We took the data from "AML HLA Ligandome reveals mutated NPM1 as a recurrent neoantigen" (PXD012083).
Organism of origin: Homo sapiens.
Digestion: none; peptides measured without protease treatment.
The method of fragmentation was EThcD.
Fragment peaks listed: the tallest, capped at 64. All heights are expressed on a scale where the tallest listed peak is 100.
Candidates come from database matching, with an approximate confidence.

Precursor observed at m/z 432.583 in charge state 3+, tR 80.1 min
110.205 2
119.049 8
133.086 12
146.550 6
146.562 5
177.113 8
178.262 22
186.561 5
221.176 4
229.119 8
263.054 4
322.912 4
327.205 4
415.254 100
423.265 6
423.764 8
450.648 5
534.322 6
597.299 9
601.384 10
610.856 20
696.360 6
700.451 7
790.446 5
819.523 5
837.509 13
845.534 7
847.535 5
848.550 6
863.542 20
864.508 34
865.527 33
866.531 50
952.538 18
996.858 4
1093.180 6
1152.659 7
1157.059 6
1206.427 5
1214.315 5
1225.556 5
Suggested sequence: EVVDHVFPLLK
Chance of being right: 99%
Elemental formula: C62H98N14O16
Matched intensity: 15%
Bonds covered: 5 of 10
Source protein: Phosphatidate phosphatase LPIN1 (LPIN1, Q14693)
Residues: 844-854
Organism: Homo sapiens
Labelled peaks:
229.119,b2
534.322,y9++
597.299,c5
601.384,z5
696.360,c6
700.451,z6
837.509,z7
952.538,z8